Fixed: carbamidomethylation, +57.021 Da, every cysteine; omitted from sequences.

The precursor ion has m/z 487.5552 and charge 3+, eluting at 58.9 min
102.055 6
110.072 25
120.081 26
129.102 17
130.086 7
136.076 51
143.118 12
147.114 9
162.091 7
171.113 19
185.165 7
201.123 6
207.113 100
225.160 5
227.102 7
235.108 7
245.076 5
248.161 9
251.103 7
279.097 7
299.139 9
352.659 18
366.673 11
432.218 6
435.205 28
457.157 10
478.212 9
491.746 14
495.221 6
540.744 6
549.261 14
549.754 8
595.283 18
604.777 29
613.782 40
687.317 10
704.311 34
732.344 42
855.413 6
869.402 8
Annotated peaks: y3 432.218; y4 595.283; y5 732.344; y5 2+ 366.673; y6 869.402; y6 2+ 435.205; y7 2+ 491.746; y8 2+ 549.261; y9 2+ 613.782; y10 2+ 687.317; b2 235.108; y8-NH3 2+ 540.744; y9-H2O 2+ 604.777; a2 207.113; ED internal 245.076; EDIH internal 495.221; E immonium 102.055; H immonium 110.072; F immonium 120.081; Y immonium 136.076
Sequences that fit:
* SFEDIHHYREQ (99%)
PTMs: none | Formula: C64H89N19O21 | Calculated mass: 1459.6480 Da | Precursor error: -2.9 ppm | Protein match: GTPase KRas (KRAS, P01116) | Location: 89-99 | Protein's organism: Homo sapiens | Observed mass: 1459.644 Da

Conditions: Sampled organism(s): Homo sapiens. Recorded for this sample: material: colorectal tissue, microdissected cells (FFPE); clinical group: normal mucosa. Note that fragmentation was by HCD.